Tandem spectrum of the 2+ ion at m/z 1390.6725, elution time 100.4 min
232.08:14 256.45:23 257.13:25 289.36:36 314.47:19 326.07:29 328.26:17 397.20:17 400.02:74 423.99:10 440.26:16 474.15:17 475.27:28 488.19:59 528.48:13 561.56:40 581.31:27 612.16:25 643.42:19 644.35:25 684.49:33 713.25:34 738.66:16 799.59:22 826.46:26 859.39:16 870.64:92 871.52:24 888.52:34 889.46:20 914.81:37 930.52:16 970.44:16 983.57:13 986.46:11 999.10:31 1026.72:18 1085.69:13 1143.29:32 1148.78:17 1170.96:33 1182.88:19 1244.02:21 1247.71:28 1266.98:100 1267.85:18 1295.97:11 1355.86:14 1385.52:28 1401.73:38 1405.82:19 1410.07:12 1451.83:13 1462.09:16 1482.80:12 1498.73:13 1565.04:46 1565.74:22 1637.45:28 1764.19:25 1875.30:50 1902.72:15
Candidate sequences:
#1 GEFPDDVQEQANAIPGEIPEEALVGR | 90%
Mods: none
Monoisotopic mass: 2779.3301 Da
Matched intensity: 27%
Backbone bonds with an ion: 7 of 25
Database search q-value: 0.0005
Source protein: Ribonuclease R (rnr, Q9RXG0)
Location: 231-256
Species: Deinococcus radiodurans
Observed mass: 2779.330 Da
Residues whose order the peaks leave open: G1-Q8, Q10-A11, N12-A13, P15-E17, P19-R26
Identified fragments:
232.08 14 n/a
256.45 23 n/a
257.13 25 n/a
289.36 36 n/a
314.47 19 n/a
326.07 29 n/a
328.26 17 n/a
397.20 17 n/a
400.02 74 n/a
423.99 10 n/a
440.26 16 n/a
474.15 17 n/a
475.27 28 n/a
488.19 59 n/a
528.48 13 b5-H2O
561.56 40 n/a
581.31 27 n/a
612.16 25 n/a
643.42 19 b6-H2O
644.35 25 b6-NH3 or y6
684.49 33 n/a
713.25 34 n/a
738.66 16 n/a
799.59 22 n/a
826.46 26 n/a
859.39 16 n/a
870.64 92 y8
871.52 24 n/a
888.52 34 b8
889.46 20 b8 isotope
914.81 37 n/a
930.52 16 n/a
970.44 16 n/a
983.57 13 y9
986.46 11 n/a
999.10 31 n/a
1026.72 18 n/a
1085.69 13 n/a
1143.29 32 n/a
1148.78 17 n/a
1170.96 33 n/a
1182.88 19 n/a
1244.02 21 n/a
1247.71 28 n/a
1266.98 100 y12
1267.85 18 y12 isotope
1295.97 11 n/a
1355.86 14 n/a
1385.52 28 n/a
1401.73 38 b13
1405.82 19 n/a
1410.07 12 n/a
1451.83 13 n/a
1462.09 16 n/a
1482.80 12 n/a
1498.73 13 n/a
1565.04 46 y15
1565.74 22 n/a
1637.45 28 n/a
1764.19 25 y17
1875.30 50 n/a
1902.72 15 n/a

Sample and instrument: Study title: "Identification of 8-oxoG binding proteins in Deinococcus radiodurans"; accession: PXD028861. Sample: Deinococcus radiodurans R1 = ATCC 13939 = DSM 20539. Protease for the digest: trypsin. Fragmentation method: HCD. The fragment scans are low resolution (about ±0.5 m/z).